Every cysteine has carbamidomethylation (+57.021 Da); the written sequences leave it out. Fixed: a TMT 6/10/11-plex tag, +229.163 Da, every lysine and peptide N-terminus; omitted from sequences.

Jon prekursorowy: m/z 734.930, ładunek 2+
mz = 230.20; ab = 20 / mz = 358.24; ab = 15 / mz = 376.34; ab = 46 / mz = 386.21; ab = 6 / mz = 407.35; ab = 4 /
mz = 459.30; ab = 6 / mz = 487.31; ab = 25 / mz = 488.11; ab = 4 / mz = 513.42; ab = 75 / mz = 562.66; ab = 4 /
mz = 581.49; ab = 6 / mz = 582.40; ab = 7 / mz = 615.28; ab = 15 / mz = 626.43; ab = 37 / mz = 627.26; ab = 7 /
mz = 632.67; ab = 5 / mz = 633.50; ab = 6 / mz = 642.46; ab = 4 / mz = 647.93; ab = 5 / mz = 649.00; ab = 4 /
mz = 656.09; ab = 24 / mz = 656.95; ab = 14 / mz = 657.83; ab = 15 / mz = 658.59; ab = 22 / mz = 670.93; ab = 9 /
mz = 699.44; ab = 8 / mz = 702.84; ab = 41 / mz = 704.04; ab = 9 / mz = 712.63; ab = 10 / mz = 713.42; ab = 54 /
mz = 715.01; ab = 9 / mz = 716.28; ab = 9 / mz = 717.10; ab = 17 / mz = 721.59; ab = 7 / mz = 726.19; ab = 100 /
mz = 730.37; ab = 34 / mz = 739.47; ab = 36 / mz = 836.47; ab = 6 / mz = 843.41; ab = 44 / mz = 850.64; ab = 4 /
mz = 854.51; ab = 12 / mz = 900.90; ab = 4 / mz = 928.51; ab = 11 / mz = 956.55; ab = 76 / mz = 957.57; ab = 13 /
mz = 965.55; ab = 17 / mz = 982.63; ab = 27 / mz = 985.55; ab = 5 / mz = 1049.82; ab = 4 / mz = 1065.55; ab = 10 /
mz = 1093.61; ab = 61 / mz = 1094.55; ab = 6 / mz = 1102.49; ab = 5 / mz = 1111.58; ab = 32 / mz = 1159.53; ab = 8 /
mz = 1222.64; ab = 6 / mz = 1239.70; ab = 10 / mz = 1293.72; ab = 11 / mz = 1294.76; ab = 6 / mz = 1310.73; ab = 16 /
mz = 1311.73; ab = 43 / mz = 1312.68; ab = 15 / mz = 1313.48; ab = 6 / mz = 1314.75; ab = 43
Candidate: QEQDLLHK
Estimated probability: 99%
Mods: only the fixed ones | Cleavages seen: 7 of 7 | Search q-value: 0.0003 | Organism: Homo sapiens | Precursor neutral mass: 1467.845 Da | Stretches of unproven order: none
Matched peaks: 358.24 = b1 | 376.34 = y1 | 459.30 = a2 | 487.31 = b2 | 488.11 = b2 iso1 | 513.42 = y2 | 615.28 = b3 | 626.43 = y3 | 627.26 = y3 iso1 | 721.59 = y4-18 | 726.19 = prec-18^2 | 730.37 = b4 | 739.47 = y4 | 836.47 = y5-18 | 843.41 = b5 | 854.51 = y5 | 928.51 = a6 | 956.55 = b6 | 957.57 = b6 iso1 | 965.55 = y6-17 | 982.63 = y6 | 1093.61 = b7 | 1111.58 = y7

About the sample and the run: Derived from Homo sapiens. Experimental condition: fraction: 17. The protease here was trypsin. Acquisition: CID on Orbitrap Fusion Lumos. Fragment masses are of low resolution, good to about 0.5 m/z.